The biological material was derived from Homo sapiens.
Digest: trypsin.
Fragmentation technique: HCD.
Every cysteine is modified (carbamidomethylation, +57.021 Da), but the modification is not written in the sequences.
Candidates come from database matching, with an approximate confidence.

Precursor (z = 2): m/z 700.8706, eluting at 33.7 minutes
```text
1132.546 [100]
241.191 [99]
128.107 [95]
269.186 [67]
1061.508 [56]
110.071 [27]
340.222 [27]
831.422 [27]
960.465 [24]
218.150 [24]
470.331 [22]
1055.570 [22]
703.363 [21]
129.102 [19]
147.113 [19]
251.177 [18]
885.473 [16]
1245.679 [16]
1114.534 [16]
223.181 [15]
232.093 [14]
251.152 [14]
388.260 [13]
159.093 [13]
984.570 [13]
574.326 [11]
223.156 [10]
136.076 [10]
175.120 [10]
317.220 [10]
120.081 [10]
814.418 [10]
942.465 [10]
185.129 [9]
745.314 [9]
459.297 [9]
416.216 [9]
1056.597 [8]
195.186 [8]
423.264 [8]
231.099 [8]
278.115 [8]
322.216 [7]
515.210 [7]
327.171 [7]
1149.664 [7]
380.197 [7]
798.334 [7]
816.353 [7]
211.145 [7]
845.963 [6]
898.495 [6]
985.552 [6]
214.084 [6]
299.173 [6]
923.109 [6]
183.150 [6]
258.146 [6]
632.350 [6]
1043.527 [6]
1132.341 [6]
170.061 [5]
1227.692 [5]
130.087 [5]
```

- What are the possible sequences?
  (+42.01)-LLATEQEDAAVAK
Probability correct: 99%

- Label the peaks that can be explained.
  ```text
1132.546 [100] [y11]
241.191 [99] [a2]
128.107 [95] [a1]
269.186 [67] [b2]
1061.508 [56] [y10]
110.071 [27] [none]
340.222 [27] [b3]
831.422 [27] [y8]
960.465 [24] [y9]
218.150 [24] [y2]
470.331 [22] [none]
1055.570 [22] [none]
703.363 [21] [y7]
129.102 [19] [y1-H2O]
147.113 [19] [y1]
251.177 [18] [b2-H2O]
885.473 [16] [none]
1245.679 [16] [none]
1114.534 [16] [y11-H2O]
223.181 [15] [none]
232.093 [14] [none]
251.152 [14] [none]
388.260 [13] [y4]
159.093 [13] [none]
984.570 [13] [none]
574.326 [11] [y6]
223.156 [10] [none]
136.076 [10] [none]
175.120 [10] [none]
317.220 [10] [y3]
120.081 [10] [none]
814.418 [10] [none]
942.465 [10] [y9-H2O]
185.129 [9] [internal LA]
745.314 [9] [none]
459.297 [9] [y5]
416.216 [9] [y8++]
1056.597 [8] [none]
195.186 [8] [none]
423.264 [8] [b4-H2O]
231.099 [8] [internal TE]
278.115 [8] [none]
322.216 [7] [b3-H2O]
515.210 [7] [none]
327.171 [7] [none]
1149.664 [7] [none]
380.197 [7] [none]
798.334 [7] [none]
816.353 [7] [none]
211.145 [7] [none]
845.963 [6] [none]
898.495 [6] [none]
985.552 [6] [none]
214.084 [6] [none]
299.173 [6] [none]
923.109 [6] [none]
183.150 [6] [none]
258.146 [6] [none]
632.350 [6] [none]
1043.527 [6] [none]
1132.341 [6] [none]
170.061 [5] [none]
1227.692 [5] [none]
130.087 [5] [y1-NH3]
```

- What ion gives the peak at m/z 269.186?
  What appears at m/z 269.186 is b2, namely the first 2 residues (LL), charge 1+.

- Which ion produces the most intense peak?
  mz=1132.546; ion=y11; description=the last 11 residues (ATEQEDAAVAK), charge 1+